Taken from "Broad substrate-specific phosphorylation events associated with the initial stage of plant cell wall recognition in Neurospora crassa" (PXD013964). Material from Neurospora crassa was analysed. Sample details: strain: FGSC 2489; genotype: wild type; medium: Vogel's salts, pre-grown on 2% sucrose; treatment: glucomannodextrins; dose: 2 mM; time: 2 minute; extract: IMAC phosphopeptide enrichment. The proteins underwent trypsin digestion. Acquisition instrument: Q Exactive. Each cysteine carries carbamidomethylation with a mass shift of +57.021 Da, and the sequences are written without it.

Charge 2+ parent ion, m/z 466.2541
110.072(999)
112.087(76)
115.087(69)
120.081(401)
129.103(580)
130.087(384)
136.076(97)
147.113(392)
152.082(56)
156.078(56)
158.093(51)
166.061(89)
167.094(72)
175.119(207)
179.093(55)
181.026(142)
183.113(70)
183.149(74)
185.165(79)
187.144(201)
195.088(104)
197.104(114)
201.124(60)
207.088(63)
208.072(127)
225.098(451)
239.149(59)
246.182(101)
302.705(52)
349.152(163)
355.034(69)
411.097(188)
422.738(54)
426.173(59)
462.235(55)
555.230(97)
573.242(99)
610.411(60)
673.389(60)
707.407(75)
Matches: {"SHNSFLVK": "99%"}
Modified residues: none | Molecular formula: C42H66N12O12 | Precursor mass error: +1.4 ppm | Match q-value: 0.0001 | Source protein: Ribosomal eL28/Mak16 domain-containing protein (NCU06210, Q7SBB3) | Location: 17-24 | Organism: Neurospora crassa | Neutral mass: 930.494 Da | Residues whose order the peaks leave open: N3-S4
Assigned peaks:
imm. H 110.072
y1-H2O 129.103
b2 225.098
imm. F 120.081
y1 147.113
y1-NH3 130.087
int. NSF 349.152
a2 197.104
y2 246.182
b5 573.242
b5-H2O 555.230
y6 707.407
b2-H2O 207.088
b4 426.173
int. NSFL 462.235
y7(2+) 422.738